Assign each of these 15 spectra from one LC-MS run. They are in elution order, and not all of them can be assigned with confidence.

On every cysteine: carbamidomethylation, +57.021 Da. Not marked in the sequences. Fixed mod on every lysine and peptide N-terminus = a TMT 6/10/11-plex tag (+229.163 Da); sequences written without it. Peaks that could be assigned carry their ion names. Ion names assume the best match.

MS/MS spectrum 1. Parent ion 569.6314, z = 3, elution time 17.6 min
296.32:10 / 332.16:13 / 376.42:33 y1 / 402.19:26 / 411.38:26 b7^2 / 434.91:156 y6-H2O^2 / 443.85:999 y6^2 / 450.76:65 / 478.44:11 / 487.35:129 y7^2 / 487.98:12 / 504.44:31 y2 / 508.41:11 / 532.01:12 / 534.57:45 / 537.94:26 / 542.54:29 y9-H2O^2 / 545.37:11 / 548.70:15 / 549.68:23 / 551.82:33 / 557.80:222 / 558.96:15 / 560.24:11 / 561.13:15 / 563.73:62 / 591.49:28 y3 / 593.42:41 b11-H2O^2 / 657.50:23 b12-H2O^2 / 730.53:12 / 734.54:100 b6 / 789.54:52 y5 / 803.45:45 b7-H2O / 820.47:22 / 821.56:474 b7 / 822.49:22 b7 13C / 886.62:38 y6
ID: GGM(ox)N(deam)GASPPTSQK
ID confidence: 90%
Formula: C65[13C]8H121N17[15N]2O25S; Protein's organism: Mus musculus

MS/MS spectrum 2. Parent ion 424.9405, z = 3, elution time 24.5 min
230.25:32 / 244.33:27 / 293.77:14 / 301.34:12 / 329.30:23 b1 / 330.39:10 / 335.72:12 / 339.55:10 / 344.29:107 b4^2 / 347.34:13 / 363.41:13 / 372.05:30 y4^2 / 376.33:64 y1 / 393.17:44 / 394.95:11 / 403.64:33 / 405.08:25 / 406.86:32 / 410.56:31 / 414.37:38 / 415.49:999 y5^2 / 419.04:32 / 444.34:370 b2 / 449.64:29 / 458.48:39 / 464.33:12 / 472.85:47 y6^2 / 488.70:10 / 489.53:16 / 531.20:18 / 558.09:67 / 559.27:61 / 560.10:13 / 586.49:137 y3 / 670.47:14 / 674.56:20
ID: VN(deam)SRPIK
ID confidence: 99%
Formula: C51[13C]8H103N13[15N]2O15; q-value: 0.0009; Protein's organism: Mus musculus

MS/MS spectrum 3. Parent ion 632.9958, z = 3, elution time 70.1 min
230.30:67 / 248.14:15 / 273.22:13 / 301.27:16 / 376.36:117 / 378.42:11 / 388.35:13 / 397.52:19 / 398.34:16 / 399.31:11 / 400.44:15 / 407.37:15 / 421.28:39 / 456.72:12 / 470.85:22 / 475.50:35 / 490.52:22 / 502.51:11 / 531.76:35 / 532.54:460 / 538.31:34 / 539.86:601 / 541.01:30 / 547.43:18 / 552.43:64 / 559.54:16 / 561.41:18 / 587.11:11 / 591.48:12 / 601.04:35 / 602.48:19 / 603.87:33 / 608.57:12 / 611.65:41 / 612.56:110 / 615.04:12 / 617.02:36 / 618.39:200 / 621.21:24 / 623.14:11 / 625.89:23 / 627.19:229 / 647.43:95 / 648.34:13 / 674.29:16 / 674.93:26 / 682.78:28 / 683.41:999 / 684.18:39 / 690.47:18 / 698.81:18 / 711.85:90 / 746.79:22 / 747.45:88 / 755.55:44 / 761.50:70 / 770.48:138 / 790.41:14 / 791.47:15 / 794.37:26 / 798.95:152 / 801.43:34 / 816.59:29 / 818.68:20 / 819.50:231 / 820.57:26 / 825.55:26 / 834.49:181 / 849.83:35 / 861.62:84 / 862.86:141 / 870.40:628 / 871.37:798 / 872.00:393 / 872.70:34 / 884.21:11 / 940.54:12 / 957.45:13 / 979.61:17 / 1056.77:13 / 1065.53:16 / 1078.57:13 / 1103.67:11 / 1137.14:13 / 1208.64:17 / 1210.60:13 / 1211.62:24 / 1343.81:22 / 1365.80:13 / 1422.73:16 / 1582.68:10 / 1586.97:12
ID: unidentified

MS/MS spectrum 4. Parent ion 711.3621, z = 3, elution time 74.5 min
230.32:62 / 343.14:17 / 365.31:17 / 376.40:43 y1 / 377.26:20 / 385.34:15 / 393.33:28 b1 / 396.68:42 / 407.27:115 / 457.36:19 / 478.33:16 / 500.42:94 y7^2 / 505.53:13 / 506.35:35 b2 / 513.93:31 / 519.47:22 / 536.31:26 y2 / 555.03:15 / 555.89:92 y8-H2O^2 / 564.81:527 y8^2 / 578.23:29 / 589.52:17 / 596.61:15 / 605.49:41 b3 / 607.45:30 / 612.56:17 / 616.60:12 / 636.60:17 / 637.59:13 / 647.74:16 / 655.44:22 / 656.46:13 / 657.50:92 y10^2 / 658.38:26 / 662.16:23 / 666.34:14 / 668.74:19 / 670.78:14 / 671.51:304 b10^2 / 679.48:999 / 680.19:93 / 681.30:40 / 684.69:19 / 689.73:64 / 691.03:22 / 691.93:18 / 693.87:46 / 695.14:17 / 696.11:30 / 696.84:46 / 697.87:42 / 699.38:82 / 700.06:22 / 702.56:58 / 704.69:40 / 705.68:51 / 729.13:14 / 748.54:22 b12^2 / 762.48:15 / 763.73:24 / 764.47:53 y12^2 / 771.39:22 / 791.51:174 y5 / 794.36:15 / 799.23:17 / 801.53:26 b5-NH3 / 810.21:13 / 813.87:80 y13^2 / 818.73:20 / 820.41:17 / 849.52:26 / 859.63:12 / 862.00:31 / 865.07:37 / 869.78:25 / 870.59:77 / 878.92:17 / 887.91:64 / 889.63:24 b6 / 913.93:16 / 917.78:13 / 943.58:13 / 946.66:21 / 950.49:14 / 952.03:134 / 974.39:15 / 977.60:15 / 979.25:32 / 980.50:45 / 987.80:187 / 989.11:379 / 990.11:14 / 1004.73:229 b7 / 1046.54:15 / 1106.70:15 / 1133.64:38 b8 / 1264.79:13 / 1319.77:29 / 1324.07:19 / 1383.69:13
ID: YLVVNADEGEPGTCK + a sodium ion in place of a proton (+21.982 Da) (site open)
ID confidence: 90%
Protein's organism: Mus musculus

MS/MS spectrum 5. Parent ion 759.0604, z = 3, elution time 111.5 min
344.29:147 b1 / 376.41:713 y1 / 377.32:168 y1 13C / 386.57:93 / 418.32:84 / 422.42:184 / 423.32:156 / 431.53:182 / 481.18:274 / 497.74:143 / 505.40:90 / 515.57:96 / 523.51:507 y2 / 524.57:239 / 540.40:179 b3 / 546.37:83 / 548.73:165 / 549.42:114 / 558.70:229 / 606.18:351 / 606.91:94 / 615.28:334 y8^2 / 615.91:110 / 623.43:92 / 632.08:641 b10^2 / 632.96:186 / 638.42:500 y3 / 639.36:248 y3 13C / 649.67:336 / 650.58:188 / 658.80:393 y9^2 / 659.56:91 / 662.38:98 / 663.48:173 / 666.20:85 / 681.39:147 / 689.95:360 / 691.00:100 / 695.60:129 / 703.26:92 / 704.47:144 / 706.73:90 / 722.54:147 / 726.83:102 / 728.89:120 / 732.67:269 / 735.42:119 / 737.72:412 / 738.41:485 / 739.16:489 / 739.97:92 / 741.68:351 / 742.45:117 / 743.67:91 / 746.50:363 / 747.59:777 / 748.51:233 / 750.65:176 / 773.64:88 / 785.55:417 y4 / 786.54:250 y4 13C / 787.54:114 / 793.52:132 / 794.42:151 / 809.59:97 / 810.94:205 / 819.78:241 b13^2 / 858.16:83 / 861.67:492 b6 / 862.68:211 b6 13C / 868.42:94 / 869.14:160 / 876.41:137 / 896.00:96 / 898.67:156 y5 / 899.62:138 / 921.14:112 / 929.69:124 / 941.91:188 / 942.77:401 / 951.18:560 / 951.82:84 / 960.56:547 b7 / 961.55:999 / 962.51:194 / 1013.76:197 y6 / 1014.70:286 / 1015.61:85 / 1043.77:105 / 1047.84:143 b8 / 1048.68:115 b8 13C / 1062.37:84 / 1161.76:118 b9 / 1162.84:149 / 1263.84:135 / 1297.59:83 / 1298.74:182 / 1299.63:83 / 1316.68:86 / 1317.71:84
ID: NPVYSAVSNTDLM(ox)DFK
ID confidence: 99%
Formula: C95[13C]8H161N21[15N]2O32S; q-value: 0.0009; Protein's organism: Mus musculus

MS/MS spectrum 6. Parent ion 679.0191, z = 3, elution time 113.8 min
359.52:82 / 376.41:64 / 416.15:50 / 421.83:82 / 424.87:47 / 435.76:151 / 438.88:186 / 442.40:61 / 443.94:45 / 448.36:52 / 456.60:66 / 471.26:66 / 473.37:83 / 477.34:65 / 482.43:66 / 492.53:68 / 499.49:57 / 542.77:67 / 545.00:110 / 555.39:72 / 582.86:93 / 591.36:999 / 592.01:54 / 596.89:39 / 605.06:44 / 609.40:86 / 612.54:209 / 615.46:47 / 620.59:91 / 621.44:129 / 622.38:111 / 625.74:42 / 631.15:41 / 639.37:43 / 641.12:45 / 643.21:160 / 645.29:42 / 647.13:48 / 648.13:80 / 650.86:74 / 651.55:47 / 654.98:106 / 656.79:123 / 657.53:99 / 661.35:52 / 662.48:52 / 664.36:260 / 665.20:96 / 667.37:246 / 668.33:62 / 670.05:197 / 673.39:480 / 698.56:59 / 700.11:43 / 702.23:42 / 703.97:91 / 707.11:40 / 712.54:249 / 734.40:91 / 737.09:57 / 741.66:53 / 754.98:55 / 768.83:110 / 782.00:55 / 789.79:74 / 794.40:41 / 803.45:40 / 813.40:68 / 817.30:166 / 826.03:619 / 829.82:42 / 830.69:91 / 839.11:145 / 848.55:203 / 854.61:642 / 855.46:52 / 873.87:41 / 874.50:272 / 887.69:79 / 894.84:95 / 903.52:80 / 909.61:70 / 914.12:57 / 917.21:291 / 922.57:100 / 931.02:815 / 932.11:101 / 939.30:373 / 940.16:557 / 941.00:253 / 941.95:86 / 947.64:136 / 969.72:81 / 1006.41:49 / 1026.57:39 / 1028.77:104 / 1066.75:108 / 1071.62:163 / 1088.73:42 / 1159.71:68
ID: not identified

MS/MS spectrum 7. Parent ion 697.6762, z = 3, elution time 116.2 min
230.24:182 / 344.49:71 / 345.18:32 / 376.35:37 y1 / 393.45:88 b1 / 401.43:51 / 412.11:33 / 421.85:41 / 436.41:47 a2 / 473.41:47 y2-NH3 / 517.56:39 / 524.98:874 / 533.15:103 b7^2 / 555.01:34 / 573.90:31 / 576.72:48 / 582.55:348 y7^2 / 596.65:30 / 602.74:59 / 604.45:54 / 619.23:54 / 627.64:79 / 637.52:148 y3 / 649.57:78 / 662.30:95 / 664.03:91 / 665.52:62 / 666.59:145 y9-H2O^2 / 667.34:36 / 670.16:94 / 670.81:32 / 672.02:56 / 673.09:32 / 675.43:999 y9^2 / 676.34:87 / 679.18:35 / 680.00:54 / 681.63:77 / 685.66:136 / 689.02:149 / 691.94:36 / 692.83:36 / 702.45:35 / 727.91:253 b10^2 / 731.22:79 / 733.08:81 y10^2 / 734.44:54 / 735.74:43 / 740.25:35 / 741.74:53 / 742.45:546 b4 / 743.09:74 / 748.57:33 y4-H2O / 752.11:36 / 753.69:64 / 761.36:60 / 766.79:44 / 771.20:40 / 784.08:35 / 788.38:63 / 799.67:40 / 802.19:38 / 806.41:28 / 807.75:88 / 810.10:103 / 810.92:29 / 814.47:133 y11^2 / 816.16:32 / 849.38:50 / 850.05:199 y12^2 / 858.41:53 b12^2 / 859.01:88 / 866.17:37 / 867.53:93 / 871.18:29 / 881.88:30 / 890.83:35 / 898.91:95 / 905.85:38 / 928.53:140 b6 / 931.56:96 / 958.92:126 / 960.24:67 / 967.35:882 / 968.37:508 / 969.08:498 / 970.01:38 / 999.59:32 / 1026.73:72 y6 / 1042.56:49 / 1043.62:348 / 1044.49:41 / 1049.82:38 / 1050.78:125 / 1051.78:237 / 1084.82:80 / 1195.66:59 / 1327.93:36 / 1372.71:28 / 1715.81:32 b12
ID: YAYDGEDFIEFNK with a sodium ion in place of a proton (+21.982 Da); the site is not settled
ID confidence: 90%
Protein's organism: Mus musculus

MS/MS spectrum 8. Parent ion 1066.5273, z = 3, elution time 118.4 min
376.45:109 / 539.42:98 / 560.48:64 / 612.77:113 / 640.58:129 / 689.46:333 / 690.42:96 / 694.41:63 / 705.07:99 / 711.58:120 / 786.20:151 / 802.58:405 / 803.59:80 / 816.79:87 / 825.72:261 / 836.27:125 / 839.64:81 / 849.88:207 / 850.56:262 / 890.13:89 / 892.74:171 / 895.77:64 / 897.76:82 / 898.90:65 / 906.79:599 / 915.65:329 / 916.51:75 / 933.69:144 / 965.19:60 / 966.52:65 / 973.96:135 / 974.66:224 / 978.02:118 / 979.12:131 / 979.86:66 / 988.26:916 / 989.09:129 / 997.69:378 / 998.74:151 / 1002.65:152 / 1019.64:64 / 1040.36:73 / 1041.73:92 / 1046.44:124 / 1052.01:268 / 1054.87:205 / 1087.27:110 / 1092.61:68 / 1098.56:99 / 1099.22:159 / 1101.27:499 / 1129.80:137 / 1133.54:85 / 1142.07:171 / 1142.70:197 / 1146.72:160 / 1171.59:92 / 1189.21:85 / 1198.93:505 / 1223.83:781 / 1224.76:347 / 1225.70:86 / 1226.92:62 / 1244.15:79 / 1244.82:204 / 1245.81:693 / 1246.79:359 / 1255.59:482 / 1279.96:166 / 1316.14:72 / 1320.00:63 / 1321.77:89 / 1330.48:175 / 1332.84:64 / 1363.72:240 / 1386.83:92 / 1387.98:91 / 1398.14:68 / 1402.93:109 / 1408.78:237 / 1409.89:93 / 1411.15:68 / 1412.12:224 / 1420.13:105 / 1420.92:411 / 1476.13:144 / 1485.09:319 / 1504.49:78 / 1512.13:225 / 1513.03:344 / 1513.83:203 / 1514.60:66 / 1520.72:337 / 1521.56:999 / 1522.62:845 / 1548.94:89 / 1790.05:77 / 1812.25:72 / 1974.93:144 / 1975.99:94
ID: no peptide assigned

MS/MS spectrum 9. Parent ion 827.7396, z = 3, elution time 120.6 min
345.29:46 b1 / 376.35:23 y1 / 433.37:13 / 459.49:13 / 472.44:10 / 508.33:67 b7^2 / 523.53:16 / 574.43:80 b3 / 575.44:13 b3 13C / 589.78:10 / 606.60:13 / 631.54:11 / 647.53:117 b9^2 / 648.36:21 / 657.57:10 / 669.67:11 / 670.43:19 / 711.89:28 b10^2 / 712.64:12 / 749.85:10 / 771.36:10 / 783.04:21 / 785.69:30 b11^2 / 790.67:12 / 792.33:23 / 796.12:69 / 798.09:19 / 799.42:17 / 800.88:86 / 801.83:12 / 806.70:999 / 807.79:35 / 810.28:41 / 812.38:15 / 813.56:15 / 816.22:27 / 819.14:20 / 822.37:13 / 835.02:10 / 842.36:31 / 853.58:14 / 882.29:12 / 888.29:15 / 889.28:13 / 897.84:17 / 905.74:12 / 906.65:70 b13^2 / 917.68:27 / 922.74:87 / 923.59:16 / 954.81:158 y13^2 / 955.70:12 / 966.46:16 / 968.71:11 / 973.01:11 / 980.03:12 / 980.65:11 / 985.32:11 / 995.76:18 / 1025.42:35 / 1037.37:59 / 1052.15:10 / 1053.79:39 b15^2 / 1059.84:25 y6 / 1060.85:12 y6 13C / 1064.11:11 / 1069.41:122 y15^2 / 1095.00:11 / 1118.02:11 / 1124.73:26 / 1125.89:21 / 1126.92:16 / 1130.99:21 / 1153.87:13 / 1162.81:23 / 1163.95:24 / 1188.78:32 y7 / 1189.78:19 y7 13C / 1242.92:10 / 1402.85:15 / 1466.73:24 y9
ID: N(deam)NDGRIDYDEFLEFM(ox)K
ID confidence: 80%
Other candidates: NN(deam)DGRIDYDEFLEFM(ox)K (confidence 20%)
The doubt is over which residue is modified.
Protein's organism: Mus musculus

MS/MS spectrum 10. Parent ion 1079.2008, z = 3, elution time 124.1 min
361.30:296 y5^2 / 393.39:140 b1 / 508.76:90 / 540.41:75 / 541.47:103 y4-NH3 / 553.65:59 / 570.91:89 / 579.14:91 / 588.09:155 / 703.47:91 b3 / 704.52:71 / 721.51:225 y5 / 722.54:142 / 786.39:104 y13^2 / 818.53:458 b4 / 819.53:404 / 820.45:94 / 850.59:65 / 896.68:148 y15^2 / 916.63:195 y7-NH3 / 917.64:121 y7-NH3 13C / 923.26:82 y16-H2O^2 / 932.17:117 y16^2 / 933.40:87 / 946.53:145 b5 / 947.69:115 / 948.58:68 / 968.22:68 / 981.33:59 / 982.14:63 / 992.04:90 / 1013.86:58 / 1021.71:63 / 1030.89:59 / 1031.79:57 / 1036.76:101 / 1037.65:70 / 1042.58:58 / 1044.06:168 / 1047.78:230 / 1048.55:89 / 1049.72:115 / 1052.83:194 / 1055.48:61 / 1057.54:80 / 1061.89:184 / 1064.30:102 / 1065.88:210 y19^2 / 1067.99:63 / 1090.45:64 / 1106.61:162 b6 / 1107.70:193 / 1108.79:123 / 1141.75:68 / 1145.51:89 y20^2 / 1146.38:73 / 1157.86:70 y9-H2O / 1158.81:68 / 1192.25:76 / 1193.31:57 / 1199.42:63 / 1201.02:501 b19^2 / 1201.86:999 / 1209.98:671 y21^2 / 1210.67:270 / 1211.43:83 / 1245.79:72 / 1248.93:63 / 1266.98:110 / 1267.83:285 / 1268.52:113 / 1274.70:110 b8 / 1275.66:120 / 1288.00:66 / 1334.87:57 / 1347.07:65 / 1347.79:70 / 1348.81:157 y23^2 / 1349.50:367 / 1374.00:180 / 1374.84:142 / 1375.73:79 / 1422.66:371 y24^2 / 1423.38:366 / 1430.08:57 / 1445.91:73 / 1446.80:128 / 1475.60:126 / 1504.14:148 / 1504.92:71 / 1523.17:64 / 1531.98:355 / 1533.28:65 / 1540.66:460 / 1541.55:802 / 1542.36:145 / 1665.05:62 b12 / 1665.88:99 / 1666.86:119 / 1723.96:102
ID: YFYDQCPAVAGYGPIEQ(deam)LPDYNRIR
ID confidence: 60%
Other candidates: YFYDQCPAVAGYGPIEQLPDYN(deam)RIR (confidence 30%)
The doubt is over which residue is modified.
Protein's organism: Mus musculus

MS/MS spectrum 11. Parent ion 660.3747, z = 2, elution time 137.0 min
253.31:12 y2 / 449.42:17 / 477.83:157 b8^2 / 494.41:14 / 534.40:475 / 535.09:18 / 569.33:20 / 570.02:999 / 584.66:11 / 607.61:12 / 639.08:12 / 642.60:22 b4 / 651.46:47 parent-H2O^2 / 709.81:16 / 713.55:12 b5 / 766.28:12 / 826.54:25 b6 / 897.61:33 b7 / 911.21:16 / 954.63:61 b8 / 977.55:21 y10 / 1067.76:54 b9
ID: LPDSALAGLAY
ID confidence: 90%
Formula: C58[13C]4H99N12[15N]O18; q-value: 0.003; Protein's organism: Mus musculus

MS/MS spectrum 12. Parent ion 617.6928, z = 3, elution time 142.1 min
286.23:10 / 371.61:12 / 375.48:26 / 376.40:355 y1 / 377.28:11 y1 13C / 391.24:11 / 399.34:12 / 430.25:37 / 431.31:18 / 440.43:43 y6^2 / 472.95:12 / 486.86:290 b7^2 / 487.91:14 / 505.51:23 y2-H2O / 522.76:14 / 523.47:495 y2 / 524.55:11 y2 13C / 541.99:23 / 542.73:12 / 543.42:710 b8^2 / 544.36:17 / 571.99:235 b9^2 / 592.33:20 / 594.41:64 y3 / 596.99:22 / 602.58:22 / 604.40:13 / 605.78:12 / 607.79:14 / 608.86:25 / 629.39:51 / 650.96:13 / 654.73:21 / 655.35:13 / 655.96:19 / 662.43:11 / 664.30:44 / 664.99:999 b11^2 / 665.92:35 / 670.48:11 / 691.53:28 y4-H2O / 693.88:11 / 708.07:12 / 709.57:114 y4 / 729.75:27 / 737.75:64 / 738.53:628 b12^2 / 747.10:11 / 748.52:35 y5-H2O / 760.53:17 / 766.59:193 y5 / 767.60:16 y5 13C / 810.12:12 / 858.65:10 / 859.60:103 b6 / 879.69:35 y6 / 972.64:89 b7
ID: N(deam)QSSLVLIGDAFK
ID confidence: 80%
Other candidates: NQ(deam)SSLVLIGDAFK (confidence 15%)
The doubt is over which residue is modified.
Protein's organism: Mus musculus

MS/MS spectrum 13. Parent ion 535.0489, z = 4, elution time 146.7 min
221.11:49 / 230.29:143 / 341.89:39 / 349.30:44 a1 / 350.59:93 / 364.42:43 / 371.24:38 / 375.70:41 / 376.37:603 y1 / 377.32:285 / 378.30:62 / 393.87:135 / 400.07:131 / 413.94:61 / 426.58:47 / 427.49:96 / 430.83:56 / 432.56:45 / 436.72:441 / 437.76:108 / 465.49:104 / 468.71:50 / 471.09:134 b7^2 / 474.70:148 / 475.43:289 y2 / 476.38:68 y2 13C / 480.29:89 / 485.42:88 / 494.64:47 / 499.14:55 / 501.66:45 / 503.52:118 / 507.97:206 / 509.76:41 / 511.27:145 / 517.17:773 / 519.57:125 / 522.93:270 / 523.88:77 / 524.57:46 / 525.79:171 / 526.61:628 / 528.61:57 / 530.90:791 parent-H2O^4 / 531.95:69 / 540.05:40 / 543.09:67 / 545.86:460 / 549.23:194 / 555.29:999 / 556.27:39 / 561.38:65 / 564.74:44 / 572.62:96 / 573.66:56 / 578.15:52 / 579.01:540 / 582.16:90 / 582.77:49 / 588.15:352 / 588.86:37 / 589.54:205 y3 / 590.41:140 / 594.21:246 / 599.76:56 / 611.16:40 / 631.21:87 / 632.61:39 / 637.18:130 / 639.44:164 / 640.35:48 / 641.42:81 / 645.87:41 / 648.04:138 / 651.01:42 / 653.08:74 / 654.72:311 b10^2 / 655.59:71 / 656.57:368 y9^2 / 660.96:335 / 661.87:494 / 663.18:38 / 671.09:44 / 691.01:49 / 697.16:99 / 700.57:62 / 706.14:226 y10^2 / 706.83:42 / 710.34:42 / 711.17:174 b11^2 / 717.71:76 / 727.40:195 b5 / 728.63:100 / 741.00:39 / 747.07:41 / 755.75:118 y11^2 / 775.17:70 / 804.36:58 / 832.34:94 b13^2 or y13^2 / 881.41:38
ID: FPGPVVNLSEIQNVK, carrying a calcium ion in place of two protons (+37.947 Da) at an undetermined site
ID confidence: 90%
Protein's organism: Mus musculus

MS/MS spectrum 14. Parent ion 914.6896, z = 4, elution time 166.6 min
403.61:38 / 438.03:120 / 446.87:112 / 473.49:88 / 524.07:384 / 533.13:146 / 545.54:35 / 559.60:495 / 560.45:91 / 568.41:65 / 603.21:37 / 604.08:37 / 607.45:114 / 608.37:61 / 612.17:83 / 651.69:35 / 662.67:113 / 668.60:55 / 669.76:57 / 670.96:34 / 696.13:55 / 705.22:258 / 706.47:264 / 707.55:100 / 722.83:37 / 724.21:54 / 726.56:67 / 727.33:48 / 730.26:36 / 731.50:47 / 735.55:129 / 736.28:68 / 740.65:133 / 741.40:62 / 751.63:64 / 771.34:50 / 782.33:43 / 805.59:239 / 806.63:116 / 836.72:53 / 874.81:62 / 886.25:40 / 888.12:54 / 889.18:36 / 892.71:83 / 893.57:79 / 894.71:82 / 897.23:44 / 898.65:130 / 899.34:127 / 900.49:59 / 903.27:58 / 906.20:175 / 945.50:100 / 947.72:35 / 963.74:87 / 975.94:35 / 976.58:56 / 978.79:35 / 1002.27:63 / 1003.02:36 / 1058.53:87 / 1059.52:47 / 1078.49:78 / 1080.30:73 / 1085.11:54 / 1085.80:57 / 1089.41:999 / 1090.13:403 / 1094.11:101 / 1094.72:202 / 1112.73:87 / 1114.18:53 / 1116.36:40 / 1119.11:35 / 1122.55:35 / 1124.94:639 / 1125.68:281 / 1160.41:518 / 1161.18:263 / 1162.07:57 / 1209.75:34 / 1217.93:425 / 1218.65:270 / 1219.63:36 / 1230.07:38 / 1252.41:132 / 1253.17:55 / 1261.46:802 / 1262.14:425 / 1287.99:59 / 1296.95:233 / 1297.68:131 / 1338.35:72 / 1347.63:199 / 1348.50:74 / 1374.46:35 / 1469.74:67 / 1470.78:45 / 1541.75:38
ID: none found

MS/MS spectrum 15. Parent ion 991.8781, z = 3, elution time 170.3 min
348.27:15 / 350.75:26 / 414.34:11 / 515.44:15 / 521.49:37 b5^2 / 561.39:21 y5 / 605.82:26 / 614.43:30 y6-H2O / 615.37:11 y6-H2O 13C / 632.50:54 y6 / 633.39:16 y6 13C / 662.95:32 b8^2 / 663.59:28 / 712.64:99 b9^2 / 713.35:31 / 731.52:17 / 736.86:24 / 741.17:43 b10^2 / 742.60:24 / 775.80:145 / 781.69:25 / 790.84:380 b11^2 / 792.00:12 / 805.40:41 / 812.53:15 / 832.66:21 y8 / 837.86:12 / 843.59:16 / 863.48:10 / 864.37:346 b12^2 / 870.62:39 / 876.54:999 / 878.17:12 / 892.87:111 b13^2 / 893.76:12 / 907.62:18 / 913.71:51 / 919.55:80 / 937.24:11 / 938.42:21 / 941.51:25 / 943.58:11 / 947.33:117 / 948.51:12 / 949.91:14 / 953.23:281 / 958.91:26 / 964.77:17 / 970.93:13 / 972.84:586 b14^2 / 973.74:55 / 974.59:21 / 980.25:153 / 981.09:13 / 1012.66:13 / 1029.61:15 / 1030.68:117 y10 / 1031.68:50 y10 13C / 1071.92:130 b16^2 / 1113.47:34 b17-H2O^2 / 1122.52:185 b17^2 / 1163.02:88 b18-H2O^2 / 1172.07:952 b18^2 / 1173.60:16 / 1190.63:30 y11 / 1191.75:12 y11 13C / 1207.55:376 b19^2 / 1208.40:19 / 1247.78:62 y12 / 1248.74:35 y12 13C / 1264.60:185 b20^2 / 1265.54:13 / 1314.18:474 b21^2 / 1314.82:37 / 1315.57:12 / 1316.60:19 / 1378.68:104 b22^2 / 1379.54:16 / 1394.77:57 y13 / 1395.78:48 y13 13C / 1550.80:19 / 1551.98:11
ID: LKPPFPADVGVFGCPTTVANVETV
ID confidence: 99%
Formula: C131[13C]8H219N29[15N]2O38S; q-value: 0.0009; Protein's organism: Mus musculus

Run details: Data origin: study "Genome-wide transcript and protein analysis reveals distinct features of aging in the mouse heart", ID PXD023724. Derived from Mus musculus. Experimental condition: strain: Diversity Outbred; material: heart; mixed in run: 10 mice of ages 6, 12 and 18 months, both sexes. The enzyme used for digestion was trypsin. Which instrument and fragmentation? Orbitrap Fusion and CID. Low-resolution MS/MS; allow 0.5 m/z on fragment masses.